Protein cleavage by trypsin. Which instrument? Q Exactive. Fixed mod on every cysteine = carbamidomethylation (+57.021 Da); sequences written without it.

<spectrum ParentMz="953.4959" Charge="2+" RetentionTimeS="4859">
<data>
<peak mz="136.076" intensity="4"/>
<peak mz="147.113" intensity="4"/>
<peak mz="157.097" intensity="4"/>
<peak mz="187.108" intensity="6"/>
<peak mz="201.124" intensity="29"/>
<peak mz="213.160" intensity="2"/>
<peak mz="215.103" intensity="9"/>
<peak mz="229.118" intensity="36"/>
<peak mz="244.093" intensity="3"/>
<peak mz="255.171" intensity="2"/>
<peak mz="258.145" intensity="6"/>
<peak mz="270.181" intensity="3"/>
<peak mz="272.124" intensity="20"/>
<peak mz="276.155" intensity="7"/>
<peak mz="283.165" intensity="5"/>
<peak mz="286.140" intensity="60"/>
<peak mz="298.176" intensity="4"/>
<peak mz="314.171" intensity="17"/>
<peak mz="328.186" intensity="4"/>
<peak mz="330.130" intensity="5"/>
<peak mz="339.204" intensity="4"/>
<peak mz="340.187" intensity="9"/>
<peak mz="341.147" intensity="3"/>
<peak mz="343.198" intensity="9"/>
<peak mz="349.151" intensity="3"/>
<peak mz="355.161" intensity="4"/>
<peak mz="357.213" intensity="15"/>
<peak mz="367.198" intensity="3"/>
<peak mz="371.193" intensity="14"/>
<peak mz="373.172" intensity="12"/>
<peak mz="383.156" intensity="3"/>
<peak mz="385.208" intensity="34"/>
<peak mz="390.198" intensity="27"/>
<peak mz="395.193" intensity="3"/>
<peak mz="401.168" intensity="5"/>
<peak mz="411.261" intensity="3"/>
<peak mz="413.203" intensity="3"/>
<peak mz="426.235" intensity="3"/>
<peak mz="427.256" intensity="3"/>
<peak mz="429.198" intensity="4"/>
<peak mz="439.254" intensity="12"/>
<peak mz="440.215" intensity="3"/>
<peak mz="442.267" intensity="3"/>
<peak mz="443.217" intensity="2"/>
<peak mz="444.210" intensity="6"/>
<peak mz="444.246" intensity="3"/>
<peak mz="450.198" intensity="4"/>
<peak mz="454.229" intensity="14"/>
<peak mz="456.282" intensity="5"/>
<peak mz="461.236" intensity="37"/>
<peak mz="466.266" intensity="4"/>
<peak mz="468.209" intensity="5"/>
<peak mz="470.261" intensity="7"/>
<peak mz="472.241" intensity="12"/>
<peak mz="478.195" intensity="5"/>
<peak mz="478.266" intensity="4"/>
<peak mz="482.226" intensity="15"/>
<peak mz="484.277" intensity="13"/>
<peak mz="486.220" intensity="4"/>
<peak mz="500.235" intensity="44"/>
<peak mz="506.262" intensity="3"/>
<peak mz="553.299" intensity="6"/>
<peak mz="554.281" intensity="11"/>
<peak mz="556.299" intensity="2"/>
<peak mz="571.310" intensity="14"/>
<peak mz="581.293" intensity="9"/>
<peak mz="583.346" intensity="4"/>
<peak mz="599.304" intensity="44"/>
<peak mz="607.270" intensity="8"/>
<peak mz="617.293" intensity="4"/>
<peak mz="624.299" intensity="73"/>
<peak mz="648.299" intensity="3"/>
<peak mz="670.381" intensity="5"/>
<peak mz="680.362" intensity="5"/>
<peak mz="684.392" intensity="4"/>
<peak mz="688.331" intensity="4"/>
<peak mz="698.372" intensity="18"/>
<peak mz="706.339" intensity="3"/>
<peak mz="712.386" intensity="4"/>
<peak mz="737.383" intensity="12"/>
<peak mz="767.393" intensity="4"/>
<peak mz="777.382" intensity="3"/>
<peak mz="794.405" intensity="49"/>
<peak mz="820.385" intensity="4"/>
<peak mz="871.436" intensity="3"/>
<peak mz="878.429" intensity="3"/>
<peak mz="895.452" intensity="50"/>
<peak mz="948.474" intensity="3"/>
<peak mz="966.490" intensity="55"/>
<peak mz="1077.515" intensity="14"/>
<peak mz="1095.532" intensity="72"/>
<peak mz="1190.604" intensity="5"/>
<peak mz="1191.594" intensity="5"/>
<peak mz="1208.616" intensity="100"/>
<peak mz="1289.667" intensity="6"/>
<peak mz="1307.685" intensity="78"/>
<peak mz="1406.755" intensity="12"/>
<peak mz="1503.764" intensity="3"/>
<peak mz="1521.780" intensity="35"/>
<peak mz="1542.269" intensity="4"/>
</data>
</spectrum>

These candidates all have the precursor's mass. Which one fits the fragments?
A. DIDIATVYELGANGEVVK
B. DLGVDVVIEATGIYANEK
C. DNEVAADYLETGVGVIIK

B fits best.

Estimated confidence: 0.99
Identified fragments:
imm. Y: 136.076
y1: 147.113
internal-GV: 157.097
internal-VD-CO: 187.108
a2: 201.124
internal-VI: 213.160
internal-VD: 215.103
b2: 229.118
internal-NE: 244.093
a3: 258.145
internal-LGV: 270.181
internal-GVD: 272.124
y2: 276.155
b3: 286.140
internal-VDV: 314.171
internal-ATGI: 343.198
internal-YAN: 349.151
a4: 357.213
b4-H2O: 367.198
internal-GVDV: 371.193
y3-NH3: 373.172
b4: 385.208
y3: 390.198
internal-DVVI: 427.256
y4-NH3: 444.210
y4: 461.236
a5: 472.241
internal-YANE: 478.195
b5-H2O: 482.226
b5: 500.235
a6: 571.310
b6-H2O: 581.293
b6: 599.304
y5-NH3: 607.270
y5: 624.299
a7: 670.381
b7-H2O: 680.362
b7: 698.372
y6: 737.383
y7-NH3: 777.382
y7: 794.405
y8-NH3: 878.429
y8: 895.452
y9-H2O: 948.474
y9: 966.490
y10-H2O: 1077.515
y10: 1095.532
y11-H2O: 1190.604
y11-NH3: 1191.594
y11: 1208.616
y12-H2O: 1289.667
y12: 1307.685
y13: 1406.755
y14-H2O: 1503.764
y14: 1521.780